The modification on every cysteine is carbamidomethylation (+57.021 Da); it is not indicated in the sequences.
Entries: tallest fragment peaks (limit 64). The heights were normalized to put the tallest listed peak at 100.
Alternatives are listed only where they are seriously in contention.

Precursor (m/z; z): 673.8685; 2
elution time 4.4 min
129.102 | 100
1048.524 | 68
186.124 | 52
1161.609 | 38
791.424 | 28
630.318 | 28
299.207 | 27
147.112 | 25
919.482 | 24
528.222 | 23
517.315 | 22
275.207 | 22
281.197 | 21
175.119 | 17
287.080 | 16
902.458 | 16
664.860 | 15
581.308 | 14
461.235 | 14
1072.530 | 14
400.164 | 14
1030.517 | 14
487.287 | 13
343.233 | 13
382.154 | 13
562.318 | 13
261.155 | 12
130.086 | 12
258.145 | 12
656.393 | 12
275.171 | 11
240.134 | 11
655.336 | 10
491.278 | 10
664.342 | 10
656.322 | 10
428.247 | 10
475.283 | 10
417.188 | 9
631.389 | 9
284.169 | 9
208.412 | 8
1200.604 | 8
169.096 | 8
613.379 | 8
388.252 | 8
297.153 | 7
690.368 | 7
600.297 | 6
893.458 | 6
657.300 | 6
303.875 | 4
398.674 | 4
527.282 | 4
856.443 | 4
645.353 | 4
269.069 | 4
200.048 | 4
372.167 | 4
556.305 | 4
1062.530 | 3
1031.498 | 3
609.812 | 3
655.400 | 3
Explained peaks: 129.102: y1-H2O, 130.086: y1-NH3, 147.112: y1, 169.096: b2-NH3, 186.124: b2, 240.134: int(EK-H2O), 258.145: int(EK), 275.207: y2, 281.197: b3-H2O, 299.207: b3, 428.247: b4, 491.278: y4, 556.305: b5, 562.318: y5, 581.308: y10^2+, 645.353: y11^2+, 664.860: parent-H2O^2+, 690.368: y6, 791.424: y7, 856.443: b8, 902.458: y8-NH3, 919.482: y8, 1030.517: y9-H2O, 1031.498: y9-NH3, 1048.524: y9, 1072.530: b10, 1161.609: y10, 1200.604: b11
First choice: GKIEQTQASEKK (prob. 0.99)
Modifications: none
Formula: C56H99N17O21
Precursor mass error: +1.7 ppm
Intensity explained: 62%
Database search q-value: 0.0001
Precursor neutral mass: 1345.722 Da
Residues whose order the peaks leave open: S9-E10

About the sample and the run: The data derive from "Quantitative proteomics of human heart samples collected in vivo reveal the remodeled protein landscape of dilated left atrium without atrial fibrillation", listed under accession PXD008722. This one is from Homo sapiens. Experimental condition: material: right atrium biopsy; clinical group: mitral valve regurgitation; fraction: 2. The protein sample was treated with trypsin for digestion. Acquired on Q Exactive with HCD.